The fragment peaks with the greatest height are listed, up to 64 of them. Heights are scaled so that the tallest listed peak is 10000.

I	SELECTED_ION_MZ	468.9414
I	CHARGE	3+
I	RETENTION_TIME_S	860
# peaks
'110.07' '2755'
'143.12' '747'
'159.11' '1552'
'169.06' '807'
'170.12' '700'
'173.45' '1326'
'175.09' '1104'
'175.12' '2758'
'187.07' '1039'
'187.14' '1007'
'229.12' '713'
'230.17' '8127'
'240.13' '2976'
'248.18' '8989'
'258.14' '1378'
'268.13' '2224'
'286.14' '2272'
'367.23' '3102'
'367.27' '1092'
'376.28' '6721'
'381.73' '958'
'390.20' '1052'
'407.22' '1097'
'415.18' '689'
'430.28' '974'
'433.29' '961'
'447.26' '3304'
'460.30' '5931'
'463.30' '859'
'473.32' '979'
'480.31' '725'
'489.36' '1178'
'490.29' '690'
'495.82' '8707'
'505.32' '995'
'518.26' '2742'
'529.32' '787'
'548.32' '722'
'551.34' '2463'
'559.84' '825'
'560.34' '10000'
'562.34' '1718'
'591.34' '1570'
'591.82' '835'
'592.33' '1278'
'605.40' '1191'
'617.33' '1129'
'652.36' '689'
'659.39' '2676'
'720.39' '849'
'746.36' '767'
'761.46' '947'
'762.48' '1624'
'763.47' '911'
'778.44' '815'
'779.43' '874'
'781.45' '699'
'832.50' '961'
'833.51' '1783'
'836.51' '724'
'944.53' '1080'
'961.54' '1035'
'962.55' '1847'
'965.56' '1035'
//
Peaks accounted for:
* 169.06 = b2-H2O
* 187.07 = b2
* 230.17 = tag ion
* 258.14 = a3
* 268.13 = b3-H2O
* 286.14 = b3
* 367.27 = y2++
* 376.28 = y1
* 415.18 = b4
* 460.30 = y4++
* 495.82 = y5++
* 551.34 = y6-H2O++
* 560.34 = y6++
Candidates:
* [+42.0106]-GSVEAGEK[+229.1629]K[+229.1629] (prob. 99%)
PTMs: acetylation on the N-terminus, a TMT 6/10/11-plex tag on K8 and a TMT 6/10/11-plex tag on K9
Molecular formula: C55[13C]8H107N13[15N]2O20
Calculated mass: 1403.8026 Da
Error: -0.2 ppm
Share of listed intensity explained: 41%
Bonds covered: 6 of 8
Observed mass: 1403.802 Da

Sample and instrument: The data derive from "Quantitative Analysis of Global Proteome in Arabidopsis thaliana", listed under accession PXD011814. In terms of species, the sample is from Arabidopsis thaliana. The sample: material: seedling. Proteolysis: trypsin. Instrument and fragmentation method: Q Exactive, HCD.